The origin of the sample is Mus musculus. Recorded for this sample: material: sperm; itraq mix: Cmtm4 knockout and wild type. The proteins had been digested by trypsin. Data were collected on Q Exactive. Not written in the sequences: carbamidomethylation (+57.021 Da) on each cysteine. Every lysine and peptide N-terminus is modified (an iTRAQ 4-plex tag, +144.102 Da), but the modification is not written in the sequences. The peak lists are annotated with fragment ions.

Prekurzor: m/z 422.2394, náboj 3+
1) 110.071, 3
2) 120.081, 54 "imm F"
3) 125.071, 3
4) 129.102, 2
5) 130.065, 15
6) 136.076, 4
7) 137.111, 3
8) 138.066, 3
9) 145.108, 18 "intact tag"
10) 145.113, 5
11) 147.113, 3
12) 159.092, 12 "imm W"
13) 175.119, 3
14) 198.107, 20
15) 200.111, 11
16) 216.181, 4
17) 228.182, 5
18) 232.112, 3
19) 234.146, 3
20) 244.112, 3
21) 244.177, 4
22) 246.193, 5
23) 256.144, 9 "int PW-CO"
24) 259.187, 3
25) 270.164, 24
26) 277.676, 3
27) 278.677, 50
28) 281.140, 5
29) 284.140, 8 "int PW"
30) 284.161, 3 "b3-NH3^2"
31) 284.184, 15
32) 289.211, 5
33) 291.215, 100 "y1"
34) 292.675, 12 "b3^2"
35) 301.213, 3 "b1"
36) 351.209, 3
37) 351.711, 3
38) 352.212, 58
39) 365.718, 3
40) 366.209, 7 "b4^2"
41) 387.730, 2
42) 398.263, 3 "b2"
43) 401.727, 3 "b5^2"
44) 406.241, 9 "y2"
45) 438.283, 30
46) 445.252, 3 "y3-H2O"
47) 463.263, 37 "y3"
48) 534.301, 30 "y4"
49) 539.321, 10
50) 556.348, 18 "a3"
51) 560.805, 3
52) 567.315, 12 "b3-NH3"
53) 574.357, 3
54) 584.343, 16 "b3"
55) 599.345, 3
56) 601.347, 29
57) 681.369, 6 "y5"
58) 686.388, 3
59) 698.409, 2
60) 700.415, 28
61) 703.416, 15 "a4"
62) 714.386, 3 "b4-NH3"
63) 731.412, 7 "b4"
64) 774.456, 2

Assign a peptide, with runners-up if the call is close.
RPWFAGDK
Certainty: almost certain

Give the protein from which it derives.
Glutathione S-transferase Mu 3 (Gstm3, P19639), residues 145 to 152; number of other genes with the same peptide: 2.

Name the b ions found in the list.
b1, b2, b3, b4 and b5.

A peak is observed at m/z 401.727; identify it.
The ion at m/z 401.727 is b5^2, corresponding to the first 5 residues (RPWFA), charge 2+.

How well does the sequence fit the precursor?
The error is -0.3 ppm relative to the theoretical m/z of 422.2395.